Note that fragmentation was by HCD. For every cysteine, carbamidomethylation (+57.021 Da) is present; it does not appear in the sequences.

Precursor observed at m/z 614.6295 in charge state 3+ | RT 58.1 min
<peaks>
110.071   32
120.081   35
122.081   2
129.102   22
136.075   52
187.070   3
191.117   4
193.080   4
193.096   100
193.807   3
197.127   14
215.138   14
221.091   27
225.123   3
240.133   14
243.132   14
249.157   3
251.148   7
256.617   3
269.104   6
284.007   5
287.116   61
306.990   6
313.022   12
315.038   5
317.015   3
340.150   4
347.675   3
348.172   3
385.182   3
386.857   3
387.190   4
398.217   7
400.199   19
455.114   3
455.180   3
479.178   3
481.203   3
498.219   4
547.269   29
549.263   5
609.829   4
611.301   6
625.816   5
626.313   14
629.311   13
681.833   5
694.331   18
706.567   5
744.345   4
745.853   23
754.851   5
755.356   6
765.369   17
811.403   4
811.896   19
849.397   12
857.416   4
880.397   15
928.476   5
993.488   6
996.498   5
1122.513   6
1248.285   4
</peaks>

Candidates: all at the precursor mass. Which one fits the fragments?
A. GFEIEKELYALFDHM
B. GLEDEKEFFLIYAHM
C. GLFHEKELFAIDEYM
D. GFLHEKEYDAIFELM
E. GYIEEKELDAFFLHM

GYIEEKELDAFFLHM, option E. In terms of matched b and y ions, the counts are 1 for A, 1 for B, 1 for C, 1 for D and 14 for E.

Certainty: almost certain
Peaks accounted for:
ion	m/z
H immonium	110.071
F immonium	120.081
Y immonium	136.075
internal DA	187.070
a2	193.096
internal IE-CO	215.138
b2	221.091
internal IE-H2O	225.123
internal IE	243.132
internal LH	251.148
y2-H2O	269.104
y2	287.116
y5^2	347.675
internal FLH	398.217
y3	400.199
internal DAFF	481.203
y4	547.269
y10^2	625.816
y11-NH3^2	681.833
y5	694.331
y12-H2O^2	745.853
y12^2	754.851
y12^2 isotope	755.356
y6	765.369
y13^2	811.403
b7	849.397
y7	880.397
y8	993.488
y9	1122.513